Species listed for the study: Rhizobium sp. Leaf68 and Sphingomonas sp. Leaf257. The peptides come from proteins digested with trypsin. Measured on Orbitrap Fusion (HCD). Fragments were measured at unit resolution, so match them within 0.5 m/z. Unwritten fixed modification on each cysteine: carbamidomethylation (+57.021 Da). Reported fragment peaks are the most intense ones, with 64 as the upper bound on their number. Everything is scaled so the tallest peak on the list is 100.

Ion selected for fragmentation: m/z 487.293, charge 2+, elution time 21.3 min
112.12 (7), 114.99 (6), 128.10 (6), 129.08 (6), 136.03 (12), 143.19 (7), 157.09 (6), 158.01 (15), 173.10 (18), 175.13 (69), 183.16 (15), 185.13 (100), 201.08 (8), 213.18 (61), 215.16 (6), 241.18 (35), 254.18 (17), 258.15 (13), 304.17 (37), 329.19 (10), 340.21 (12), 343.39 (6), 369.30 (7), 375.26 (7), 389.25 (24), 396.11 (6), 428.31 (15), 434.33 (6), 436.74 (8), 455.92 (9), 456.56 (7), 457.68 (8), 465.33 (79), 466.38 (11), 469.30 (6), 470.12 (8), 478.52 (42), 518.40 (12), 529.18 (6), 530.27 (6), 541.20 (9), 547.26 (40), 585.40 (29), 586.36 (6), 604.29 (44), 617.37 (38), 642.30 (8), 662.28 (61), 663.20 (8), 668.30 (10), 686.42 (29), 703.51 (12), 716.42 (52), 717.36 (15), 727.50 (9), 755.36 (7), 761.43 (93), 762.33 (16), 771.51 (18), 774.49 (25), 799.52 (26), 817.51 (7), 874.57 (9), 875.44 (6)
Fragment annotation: y1-H2O = 157.09; y1-NH3 = 158.01; y1 = 175.13; b2-NH3 = 241.18; b2 = 258.15; a3 = 329.19; b3-NH3 = 340.21; y3 = 389.25; y7 2+ = 436.74; precursor-H2O 2+ = 478.52; y4 = 518.40; b5 = 585.40; b5 iso1 = 586.36; y5 = 617.37; b6-H2O = 668.30; b6 = 686.42; y6 = 716.42; y6 iso1 = 717.36; a7 = 771.51; b7 = 799.52
Sequence: TRVVETLR
Match confidence: near certain, 99%
Calculated monoisotopic mass: 972.5716 Da | From protein: Phage holin family protein (N4G62_00820, A0ABU5LKX0) | Position in protein: 2-9 | Order not fixed by the main ion series: none